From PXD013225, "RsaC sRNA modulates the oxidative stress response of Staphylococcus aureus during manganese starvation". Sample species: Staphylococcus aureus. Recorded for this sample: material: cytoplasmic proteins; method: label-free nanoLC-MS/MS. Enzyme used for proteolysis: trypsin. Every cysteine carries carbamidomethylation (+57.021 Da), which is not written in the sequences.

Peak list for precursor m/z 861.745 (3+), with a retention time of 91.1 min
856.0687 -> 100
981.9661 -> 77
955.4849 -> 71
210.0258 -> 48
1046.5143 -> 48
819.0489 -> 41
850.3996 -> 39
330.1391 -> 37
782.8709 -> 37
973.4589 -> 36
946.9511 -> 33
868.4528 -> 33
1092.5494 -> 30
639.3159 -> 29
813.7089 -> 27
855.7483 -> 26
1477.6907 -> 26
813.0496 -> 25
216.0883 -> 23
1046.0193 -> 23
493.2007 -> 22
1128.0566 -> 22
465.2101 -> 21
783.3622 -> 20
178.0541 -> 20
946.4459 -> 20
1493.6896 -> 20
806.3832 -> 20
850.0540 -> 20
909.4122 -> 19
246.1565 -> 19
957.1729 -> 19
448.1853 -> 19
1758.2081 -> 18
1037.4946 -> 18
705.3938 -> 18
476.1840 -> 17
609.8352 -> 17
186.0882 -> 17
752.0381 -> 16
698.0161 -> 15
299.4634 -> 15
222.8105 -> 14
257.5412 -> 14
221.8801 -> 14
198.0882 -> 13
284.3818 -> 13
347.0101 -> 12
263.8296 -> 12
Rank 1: GSANYKANNVATDANHSYTSRVDK - 99%
Mods: none | Calculated monoisotopic mass: 2582.2110 Da | Intensity explained: 58% | Bond coverage: 12 of 23 | Order not shown by the fragments: G1-N4, N9-V10, T12-D13, A14-N15, T19-K24
Fragment assignments: 705.3938 -> y6, 868.4528 -> y7 +Y, 955.4849 -> y8 +S, 1092.5494 -> y9 +H, 639.3159 -> y11^2 +AN, 1493.6896 -> y13 +TD, 782.8709 -> y14^2 +A, 946.4459 -> y17^2 +NNV, 981.9661 -> y18^2 +A, 1046.0193 -> y19^2 +K, 330.1391 -> b4, 493.2007 -> b5 +Y, 806.3832 -> b8 +KAN, 973.4589 -> y18-NH3^2, 1037.4946 -> y19-NH3^2, 198.0882 -> b3-H2O, 476.1840 -> b5-NH3, 465.2101 -> a5, 855.7483 -> precursor-H2O^3, 856.0687 -> precursor-NH3^3, 186.0882 -> int. AN, 946.9511 -> y17^2 M+1, 1046.5143 -> y19^2 M+1